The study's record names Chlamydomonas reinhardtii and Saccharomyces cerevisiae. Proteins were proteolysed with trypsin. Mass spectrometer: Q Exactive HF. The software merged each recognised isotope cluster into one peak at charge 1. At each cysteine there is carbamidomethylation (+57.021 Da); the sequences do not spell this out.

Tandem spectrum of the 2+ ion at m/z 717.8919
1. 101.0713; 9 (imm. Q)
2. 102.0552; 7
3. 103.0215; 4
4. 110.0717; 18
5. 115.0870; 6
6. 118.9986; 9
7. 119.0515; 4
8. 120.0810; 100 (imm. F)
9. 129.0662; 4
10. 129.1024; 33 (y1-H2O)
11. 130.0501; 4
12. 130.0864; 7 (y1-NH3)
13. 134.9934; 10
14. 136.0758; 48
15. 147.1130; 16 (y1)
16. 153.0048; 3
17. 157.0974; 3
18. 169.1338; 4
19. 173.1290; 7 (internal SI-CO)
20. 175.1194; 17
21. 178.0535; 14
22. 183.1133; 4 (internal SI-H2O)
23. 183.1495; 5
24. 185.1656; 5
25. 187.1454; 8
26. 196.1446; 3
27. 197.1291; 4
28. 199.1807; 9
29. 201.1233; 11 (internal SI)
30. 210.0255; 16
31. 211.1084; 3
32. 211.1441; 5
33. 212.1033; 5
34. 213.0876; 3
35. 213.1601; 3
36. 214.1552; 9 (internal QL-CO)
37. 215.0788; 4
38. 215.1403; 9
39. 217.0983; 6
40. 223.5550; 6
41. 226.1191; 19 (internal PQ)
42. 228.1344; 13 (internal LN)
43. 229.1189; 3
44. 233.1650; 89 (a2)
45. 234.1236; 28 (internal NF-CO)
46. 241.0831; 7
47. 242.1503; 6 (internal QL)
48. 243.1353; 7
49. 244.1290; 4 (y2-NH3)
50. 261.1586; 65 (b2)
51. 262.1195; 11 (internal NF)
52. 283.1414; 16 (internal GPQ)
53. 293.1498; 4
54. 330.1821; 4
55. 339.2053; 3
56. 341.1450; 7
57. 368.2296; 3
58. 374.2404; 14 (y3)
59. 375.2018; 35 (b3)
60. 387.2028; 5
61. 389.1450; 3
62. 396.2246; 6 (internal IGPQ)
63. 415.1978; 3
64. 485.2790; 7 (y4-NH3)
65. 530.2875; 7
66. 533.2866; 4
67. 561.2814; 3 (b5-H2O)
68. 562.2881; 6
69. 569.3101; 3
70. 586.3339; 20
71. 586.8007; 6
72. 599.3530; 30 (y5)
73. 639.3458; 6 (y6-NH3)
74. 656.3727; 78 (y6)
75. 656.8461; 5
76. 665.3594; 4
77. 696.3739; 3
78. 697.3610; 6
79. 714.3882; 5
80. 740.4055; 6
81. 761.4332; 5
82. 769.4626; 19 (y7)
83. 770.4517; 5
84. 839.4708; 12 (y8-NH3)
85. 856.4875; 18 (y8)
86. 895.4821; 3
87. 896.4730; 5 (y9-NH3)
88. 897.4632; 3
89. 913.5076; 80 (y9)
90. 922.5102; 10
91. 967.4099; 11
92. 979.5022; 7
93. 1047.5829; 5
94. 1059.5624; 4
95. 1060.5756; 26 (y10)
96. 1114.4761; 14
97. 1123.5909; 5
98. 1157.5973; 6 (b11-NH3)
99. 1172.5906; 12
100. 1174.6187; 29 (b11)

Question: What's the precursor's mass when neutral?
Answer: (m/z − 1.00728) × 2 = 1433.769 Da.

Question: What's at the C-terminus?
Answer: Lysine (K)

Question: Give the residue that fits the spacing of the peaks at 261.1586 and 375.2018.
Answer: Subtraction gives 114.0432, which matches the residue mass of asparagine (N) (114.0429).

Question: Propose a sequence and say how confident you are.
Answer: FLNFGSIGPQLNK - 0.99

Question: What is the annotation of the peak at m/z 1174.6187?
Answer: The peak at m/z 1174.6187 is the ion b11, which here means the first 11 residues (FLNFGSIGPQL), charge 1+.

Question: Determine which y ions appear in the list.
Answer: y1, y3, y5, y6, y7, y8, y9 and y10.

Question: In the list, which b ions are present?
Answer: b2, b3 and b11.

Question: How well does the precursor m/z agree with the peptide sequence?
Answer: m/z calculated: 717.8906. Resulting error: +1.8 ppm.